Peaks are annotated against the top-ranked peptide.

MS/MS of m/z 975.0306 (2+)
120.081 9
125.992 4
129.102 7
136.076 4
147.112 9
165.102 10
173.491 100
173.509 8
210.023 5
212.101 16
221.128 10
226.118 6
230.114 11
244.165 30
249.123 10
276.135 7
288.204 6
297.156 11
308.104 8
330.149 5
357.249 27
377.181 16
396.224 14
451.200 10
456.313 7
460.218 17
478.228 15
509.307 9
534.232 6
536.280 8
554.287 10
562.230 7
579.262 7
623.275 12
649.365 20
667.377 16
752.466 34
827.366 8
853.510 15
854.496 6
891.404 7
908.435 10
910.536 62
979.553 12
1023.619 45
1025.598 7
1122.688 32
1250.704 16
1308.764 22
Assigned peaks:
910.536	y9+
1023.619	y10+
752.466	y7+
1122.688	y11+
244.165	y2+
357.249	y3+
1308.764	y12+
460.218	b4-H2O+
377.181	b3+
212.101	int(QT-H2O)
853.510	y8+
478.228	b4+
396.224	int(PQAV)
623.275	b5-H2O+
297.156	int(PQA)
230.114	int(QT)
221.128	a2+
908.435	b7-H2O+
249.123	b2+
120.081	Imm-F
509.307	int(PQAVL)
147.112	y1+
827.366	b6+
276.135	int(FQ)
456.313	y4+
129.102	y1-H2O+
226.118	int(PQ)
136.076	Imm-Y
Shortlist:
#1 TFQTYWVLGTPQAVLPK (prob. 0.99)
PTMs: none
Calculated monoisotopic mass: 1948.0458 Da
Precursor mass error: +0.4 ppm
Explained intensity: 63%
Protein: 5'-3' exonuclease PLD4 (Pld4, Q8BG07)
Position in protein: 258-274
Protein's organism: Mus musculus
Measured neutral mass: 1948.047 Da
Residues the ladder does not order: T1-F2, P11-A13

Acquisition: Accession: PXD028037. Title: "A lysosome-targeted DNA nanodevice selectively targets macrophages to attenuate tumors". Sample source (organism): Mus musculus. Protease: trypsin. Precursors were fragmented using HCD; instrument: Orbitrap Fusion Lumos.